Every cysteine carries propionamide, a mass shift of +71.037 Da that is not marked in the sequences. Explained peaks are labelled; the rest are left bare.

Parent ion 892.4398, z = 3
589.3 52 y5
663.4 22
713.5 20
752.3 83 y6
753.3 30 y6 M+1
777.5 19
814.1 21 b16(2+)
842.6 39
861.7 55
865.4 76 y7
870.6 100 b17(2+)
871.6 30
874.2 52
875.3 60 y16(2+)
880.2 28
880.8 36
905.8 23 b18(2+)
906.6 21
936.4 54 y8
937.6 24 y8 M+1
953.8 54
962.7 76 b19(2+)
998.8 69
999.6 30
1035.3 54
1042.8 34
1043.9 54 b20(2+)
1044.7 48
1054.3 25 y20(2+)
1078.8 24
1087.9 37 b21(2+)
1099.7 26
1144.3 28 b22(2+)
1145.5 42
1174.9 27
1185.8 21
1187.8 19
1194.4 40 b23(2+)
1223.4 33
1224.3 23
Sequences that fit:
* AFVHLEAGTGDGLEDNLALYSNVNR	highly likely
Mods: none; Calculated monoisotopic mass: 2674.2987 Da; Precursor error: -0.4 ppm; Matched intensity: 49%; Backbone bonds with an ion: 10 of 24; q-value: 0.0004; Order not shown by the fragments: A1-L5, E6-T9, G10-N16, N24-R25

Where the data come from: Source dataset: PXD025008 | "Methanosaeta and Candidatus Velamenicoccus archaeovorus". Sample details: run type: fraction series; organism: Methanosaeta and Candidatus Velamenicoccus archaeovorus (enrichment culture); material: cells; medium: methanogenic medium with limonene as carbon source; extract: 10 000 S pellet (10kS cells); fraction: gel slice 02. enzyme=trypsin. The spectra come from LTQ Orbitrap Velos, and fragmentation was by CID. The fragment scans are low resolution (about ±0.5 m/z).